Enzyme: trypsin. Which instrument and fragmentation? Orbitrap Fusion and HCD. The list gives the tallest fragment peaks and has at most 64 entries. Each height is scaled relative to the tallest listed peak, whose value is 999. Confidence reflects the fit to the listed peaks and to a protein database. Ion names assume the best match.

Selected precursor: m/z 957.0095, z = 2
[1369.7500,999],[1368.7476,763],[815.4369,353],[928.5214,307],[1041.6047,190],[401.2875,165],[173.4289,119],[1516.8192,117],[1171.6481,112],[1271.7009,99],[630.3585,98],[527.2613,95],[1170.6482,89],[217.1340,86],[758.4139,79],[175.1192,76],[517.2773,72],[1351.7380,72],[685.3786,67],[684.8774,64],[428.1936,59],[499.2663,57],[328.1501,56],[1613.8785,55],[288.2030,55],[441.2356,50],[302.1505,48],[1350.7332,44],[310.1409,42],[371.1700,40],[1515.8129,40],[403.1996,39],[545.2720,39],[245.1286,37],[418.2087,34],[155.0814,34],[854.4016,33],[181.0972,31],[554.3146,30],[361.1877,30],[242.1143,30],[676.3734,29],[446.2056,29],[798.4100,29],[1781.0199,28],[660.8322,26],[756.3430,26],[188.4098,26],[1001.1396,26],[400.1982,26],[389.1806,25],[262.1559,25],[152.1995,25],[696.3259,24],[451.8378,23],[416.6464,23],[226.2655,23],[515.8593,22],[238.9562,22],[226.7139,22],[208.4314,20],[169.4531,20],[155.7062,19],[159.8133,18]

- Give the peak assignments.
  1369.75	y_13 isotope
1368.75	y_13
815.44	y_8
928.52	y_9
1041.60	y_10
401.29	y_3
1171.65	y_11 isotope
1271.70	y_12
630.36	y_6
527.26	b_6-H2O
1170.65	y_11
217.13	int(PF-CO)
758.41	y_7
175.12	y_1
517.28	a_6
1351.74	y_13-H2O isotope
685.38	y_13^2 isotope
684.88	y_13^2
328.15	int(PTE)
288.20	y_2
441.24	int(PTEI)
302.15	int(GPF)
1350.73	y_13-H2O
310.14	int(PTE-H2O)
1515.81	y_14
545.27	b_6
245.13	int(PF)
155.08	int(GP)
854.40	b_9-H2O
554.31	int(PTEIL)
242.11	int(SGP)
798.41	y_8-NH3
389.18	int(SGPF)

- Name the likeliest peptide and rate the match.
  VGSGPFPTEILGQGGDLLR, probability 0.99

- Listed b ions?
  b6.